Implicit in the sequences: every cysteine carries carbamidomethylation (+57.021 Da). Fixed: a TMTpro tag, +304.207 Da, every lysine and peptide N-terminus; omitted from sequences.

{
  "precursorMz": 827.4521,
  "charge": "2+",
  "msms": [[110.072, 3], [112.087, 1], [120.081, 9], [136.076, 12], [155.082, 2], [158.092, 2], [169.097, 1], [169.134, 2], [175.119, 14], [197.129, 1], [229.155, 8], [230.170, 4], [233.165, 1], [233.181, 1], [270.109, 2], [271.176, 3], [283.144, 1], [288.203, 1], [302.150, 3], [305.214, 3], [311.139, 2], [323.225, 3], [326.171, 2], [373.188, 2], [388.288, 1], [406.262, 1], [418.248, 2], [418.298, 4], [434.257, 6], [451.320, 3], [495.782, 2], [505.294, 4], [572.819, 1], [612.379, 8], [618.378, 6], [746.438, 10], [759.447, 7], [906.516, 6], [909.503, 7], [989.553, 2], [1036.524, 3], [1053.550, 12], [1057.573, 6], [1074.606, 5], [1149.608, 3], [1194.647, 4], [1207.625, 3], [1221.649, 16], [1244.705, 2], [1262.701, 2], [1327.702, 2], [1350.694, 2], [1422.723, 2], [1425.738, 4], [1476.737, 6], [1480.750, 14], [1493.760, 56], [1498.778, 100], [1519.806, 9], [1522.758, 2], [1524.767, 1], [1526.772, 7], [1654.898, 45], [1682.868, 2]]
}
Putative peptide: EALQYFYFLR [firm, 99%]
Theoretical neutral mass: 1652.8887 Da
Matched intensity: 19%
Bonds covered: 7 of 9
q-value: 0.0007
Protein: Nuclear pore complex protein Nup93 (NUP93, A0A9F2WBL9)
Residues: 546-555
Protein's organism: Python bivittatus
Observed mass: 1652.890 Da
Order not fixed by the main ion series: F6-F8
Identified fragments:
112.087	immonium R-17
120.081	immonium F
136.076	immonium Y
158.092	y1-17
175.119	y1
271.176	y2-17
288.203	y2
305.214	intact tag
406.262	a1
418.248	y3-17
434.257	b1
505.294	b2
618.378	b3
746.438	b4
909.503	b5
1036.524	y7
1149.608	y8

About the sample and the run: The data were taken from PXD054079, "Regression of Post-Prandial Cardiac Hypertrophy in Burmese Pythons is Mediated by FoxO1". The sample material stems from Python bivittatus. Experimental condition: material: heart ventricle tissue; mixed: pooled feeding timepoints (TMT multiplex). The peptides come from proteins digested with trypsin. Which instrument? Q Exactive HF-X. Multiply charged fragments may be listed at their singly charged m/z, since the data were charge-deconvoluted.